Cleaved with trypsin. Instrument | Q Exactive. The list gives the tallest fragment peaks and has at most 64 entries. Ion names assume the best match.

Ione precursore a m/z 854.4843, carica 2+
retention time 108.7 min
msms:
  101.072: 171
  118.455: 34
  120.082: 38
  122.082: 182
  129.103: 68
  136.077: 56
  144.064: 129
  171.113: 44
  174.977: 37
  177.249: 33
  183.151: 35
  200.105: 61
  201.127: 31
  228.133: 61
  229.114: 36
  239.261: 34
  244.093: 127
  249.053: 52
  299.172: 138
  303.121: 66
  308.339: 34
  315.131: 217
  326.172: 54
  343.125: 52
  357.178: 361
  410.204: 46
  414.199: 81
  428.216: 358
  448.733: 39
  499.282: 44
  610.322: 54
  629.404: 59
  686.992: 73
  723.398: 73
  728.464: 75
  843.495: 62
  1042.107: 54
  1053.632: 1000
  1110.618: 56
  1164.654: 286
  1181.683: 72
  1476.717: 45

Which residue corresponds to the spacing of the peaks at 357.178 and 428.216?
A residue mass of 71.037, that of alanine (A), matches the observed gap of 71.038.

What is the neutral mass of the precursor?
From (m/z − 1.00728) × 2 we get 1706.954 Da.

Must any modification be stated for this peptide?
The answer is no.

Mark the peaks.
629.404 is y6; 728.464 is y7 +V; 843.495 is y8 +D; 1053.632 is y10 +PL; 1181.683 is y11 +Q; 229.114 is b2 +ID; 357.178 is b3 +Q; 428.216 is b4 +A; 129.103 is y1-H2O; 1164.654 is y11-NH3; 410.204 is b4-H2O; 201.127 is a2; 171.113 is AV internal; 200.105 is QA internal; 228.133 is VQ internal; 244.093 is DQ internal; 299.172 is QAV internal; 315.131 is DQA internal; 326.172 is PLD internal; 414.199 is DQAV internal; 610.322 is PLDVAN internal; 101.072 is immonium Q

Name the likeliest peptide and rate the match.
1) IDQAVQPLDVANILAK (99%)

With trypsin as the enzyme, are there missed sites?
It has none.

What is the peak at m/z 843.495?
mz=843.495; ion=y8; description=the last 8 residues (DVANILAK), charge 1+

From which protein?
Electron transfer flavoprotein subunit beta (GSPATT00009160001, A0CPQ1), residues 90 to 105; number of other genes with the same peptide: 1.